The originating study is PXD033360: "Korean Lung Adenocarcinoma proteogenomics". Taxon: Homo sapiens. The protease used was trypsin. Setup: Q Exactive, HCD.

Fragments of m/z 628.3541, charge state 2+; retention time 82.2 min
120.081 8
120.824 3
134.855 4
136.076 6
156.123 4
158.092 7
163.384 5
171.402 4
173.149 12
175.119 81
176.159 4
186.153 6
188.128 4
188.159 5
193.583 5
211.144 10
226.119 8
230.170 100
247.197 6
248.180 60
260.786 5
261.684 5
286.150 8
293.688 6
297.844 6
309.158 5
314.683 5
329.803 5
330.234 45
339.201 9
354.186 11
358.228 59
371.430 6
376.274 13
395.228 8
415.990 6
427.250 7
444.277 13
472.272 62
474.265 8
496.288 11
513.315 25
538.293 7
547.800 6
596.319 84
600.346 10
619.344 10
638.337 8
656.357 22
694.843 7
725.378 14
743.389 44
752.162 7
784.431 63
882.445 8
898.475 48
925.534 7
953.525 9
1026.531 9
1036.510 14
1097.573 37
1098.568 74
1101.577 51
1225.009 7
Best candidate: [+229.1629]-QNPSSPLQR
Confidence: 0.98
Competing matches: none close
Theoretical neutral mass: 1254.6883 Da; Precursor mass error: +4.2 ppm; Share of listed intensity explained: 54%; Bond coverage: 6 of 8; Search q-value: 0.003; Source protein: Protein GOLM2 (GOLM2, Q6P4E1); Position in protein: 315-323; Protein's organism: Homo sapiens; Residues the ladder does not order: P3-S4, P6-L7
Matched peaks: 175.119: y1 +R | 513.315: y4 +PLQ | 600.346: y5 +S | 784.431: y7 +PS | 898.475: y8 +N | 358.228: b1 +[+229.1629]-Q | 472.272: b2 +N | 656.357: b4 +PS | 743.389: b5 +S | 953.525: b7 +PL | 158.092: y1-NH3 | 286.150: y2-NH3 | 496.288: y4-NH3 | 725.378: b5-H2O | 330.234: a1 | 444.277: a2 | 925.534: a7 | 619.344: precursor-H2O^2 | 211.144: PL internal | 339.201: PLQ internal | 230.170: tag ion